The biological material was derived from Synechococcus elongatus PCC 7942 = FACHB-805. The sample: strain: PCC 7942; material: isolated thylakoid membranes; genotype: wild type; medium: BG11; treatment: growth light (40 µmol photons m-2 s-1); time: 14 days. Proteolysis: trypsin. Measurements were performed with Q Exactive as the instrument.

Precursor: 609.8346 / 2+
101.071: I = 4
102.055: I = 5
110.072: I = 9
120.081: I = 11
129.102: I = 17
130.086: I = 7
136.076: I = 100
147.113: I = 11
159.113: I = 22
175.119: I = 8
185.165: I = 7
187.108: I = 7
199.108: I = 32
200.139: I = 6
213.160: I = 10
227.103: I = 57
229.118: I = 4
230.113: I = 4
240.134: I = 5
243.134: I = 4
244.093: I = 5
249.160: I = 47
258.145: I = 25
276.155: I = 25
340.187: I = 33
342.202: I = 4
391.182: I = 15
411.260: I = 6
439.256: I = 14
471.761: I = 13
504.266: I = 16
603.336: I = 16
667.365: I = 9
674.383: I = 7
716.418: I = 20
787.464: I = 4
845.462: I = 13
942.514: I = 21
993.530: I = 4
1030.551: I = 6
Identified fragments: 102.055 -> immonium E, 129.102 -> y1-H2O, 130.086 -> y1-NH3, 136.076 -> immonium Y, 147.113 -> y1, 185.165 -> int(IV-CO), 199.108 -> int(PE-CO), 213.160 -> int(IV), 227.103 -> int(PE), 229.118 -> int(LD), 243.134 -> int(EI), 249.160 -> a2, 258.145 -> y2-H2O, 276.155 -> y2, 340.187 -> int(PEI), 342.202 -> int(EIV), 391.182 -> y3, 439.256 -> int(PEIV), 471.761 -> y8 2+, 504.266 -> y4, 603.336 -> y5, 667.365 -> int(PEIVLD), 716.418 -> y6, 845.462 -> y7, 942.514 -> y8
Best candidate: LYPEIVLDEK
Assignment confidence: high, 99%
PTMs: none | Molecular formula: C57H91N11O18 | Calculated mass: 1217.6544 Da | Mass error: +0.2 ppm | Protein: Restriction endonuclease type IV Mrr domain-containing protein (Synpcc7942_0760, Q31Q77) | Residues: 17-26 | Species: Synechococcus elongatus